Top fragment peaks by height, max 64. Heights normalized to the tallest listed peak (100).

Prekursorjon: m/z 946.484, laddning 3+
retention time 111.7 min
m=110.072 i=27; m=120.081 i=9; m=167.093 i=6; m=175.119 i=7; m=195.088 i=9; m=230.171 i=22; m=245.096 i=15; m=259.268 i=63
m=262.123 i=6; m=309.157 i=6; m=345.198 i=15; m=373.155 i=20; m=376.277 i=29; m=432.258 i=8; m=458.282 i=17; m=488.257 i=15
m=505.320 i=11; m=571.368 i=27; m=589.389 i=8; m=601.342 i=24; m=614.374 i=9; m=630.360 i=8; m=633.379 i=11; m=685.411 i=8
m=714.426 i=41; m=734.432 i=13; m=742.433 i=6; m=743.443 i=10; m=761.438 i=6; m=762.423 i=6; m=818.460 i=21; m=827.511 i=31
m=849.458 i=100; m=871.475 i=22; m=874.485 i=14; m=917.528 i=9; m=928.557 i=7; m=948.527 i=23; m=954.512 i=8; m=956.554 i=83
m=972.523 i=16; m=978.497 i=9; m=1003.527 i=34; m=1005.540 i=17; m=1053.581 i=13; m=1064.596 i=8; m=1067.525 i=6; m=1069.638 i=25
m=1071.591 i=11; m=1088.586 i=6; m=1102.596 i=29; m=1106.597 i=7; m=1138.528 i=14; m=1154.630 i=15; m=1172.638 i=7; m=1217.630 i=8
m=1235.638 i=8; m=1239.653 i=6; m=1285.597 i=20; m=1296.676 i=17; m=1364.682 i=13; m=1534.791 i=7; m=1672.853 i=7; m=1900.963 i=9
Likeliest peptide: [TMT6plex]-DLLYDVGTEEIGHVEM[Oxidation]LATMISR
How sure: 60%
Next best: [TMT6plex]-DLLYDVGTEEIGHVEMLATM[Oxidation]ISR, probability 35%
Same sequence; the site is what is uncertain.
Source protein: Uncharacterized protein YjqC (yjqC, O34423); Location: 57-79; Organism: Bacillus subtilis
Assignments, assuming the first: 110.072 immonium H | 175.119 y1 | 230.171 intact tag | 345.198 b1 | 458.282 b2 | 571.368 b3 | 734.432 b4 | 849.458 b5 | 874.485 y8-CH4SO | 948.527 b6 | 1003.527 y9-CH4SO | 1005.540 b7 | 1067.525 y9 | 1088.586 b8-H2O | 1102.596 y10-CH4SO | 1106.597 b8 | 1217.630 b9-H2O | 1235.638 b9 | 1239.653 y11-CH4SO | 1296.676 y12-CH4SO | 1364.682 b10 | 1534.791 b12
Looks chimeric with: [TMT6plex]-EEILLEIPM[Oxidation]QIFC[Carbamidomethyl]ESEQEK[TMT6plex] [z=3] - 376.277 y1 | 488.257 b2 | 505.320 y2 | 601.342 b3 | 633.379 y3 | 714.426 b4 | 762.423 y4 | 827.511 b5 | 956.554 b6 | 978.497 y6 | 1069.638 b7 | 1138.528 y7 | 1285.597 y8

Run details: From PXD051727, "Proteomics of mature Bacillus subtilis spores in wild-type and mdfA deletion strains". Sample: Bacillus subtilis PY79. Spores lysed in 8 M urea, reduced with TCEP, alkylated with chloroacetamide, digested with LysC and trypsin, C18 desalted, TMT10plex labelled, high-pH reversed-phase fractionated into 8 fractions; nano-UPLC C18 with Orbitrap Fusion Lumos HCD data-dependent acquisition. Recorded for this sample: strain: PY79; material: mature spores; extract: high pH reversed-phase peptide fraction; fraction: 3. Protease used: trypsin.